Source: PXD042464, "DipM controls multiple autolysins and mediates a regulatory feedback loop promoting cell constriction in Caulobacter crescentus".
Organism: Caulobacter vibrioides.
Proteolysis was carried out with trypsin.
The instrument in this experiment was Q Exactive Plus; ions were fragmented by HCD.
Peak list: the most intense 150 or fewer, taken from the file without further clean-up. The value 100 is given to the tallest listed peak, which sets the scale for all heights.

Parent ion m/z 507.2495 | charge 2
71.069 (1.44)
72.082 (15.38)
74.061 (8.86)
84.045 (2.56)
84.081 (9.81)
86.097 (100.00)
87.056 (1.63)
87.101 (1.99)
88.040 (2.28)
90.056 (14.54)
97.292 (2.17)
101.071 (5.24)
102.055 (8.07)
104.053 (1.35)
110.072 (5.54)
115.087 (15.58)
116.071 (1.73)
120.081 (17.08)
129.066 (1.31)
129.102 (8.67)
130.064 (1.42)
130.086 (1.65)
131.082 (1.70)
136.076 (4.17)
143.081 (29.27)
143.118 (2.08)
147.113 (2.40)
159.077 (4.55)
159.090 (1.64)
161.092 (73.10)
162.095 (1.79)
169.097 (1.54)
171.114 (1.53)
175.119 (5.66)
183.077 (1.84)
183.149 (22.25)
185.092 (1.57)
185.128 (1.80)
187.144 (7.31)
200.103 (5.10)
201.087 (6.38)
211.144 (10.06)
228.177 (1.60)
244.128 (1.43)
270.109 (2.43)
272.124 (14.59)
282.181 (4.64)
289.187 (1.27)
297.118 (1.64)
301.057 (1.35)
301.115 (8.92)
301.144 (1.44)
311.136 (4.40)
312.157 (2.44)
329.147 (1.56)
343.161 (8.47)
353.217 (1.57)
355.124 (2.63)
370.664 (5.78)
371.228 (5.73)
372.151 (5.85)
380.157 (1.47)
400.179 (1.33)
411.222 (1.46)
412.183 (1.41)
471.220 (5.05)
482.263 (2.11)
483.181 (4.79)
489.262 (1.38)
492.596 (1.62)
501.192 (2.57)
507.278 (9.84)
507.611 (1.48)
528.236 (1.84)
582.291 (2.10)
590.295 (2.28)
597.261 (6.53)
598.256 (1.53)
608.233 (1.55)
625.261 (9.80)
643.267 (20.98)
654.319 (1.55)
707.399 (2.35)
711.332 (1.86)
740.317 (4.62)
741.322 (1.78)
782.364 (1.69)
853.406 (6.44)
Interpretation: AAEAQGDPIAA
Confidence in the match: 0.99
Other contenders: -
Molecular formula: C42H68N12O17
Precursor mass error: +1.9 ppm
Bond coverage: 9 of 10
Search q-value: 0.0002
Protein: Soluble lytic murein transglycosylase SdpA (sdpA, A0A0H3C7P1)
Location: 386-396
Protein's organism: Caulobacter vibrioides
Cleavage: one end was not made by the enzyme
Residues whose order the peaks leave open: none
Peak identities:
m/z 86.097: L/I immonium
m/z 161.092: y2
m/z 143.081: b2
m/z 183.149: int(PI-CO)
m/z 643.267: b7
m/z 115.087: a2
m/z 272.124: b3
m/z 90.056: y1
m/z 211.144: int(PI)
m/z 625.261: b7-H2O
m/z 301.115: int(QGD)
m/z 343.161: b4
m/z 102.055: E immonium
m/z 853.406: b9
m/z 201.087: int(AE)
m/z 372.151: int(AQGD)
m/z 371.228: y4
m/z 101.071: Q immonium
m/z 200.103: int(AQ)
m/z 471.220: b5
m/z 282.181: int(PIA)
m/z 740.317: b8
m/z 311.136: int(EAQ-H2O)
m/z 84.045: E-H2O immonium
m/z 270.109: int(GDP)
m/z 88.040: D immonium
m/z 87.101: L/I immonium isotope
m/z 183.077: int(AE-H2O)
m/z 528.236: b6
m/z 185.128: int(IA)
m/z 162.095: y2 isotope
m/z 741.322: b8 isotope
m/z 353.217: y4-H2O
m/z 329.147: int(EAQ)
m/z 244.128: a3
m/z 400.179: int(AEAQ)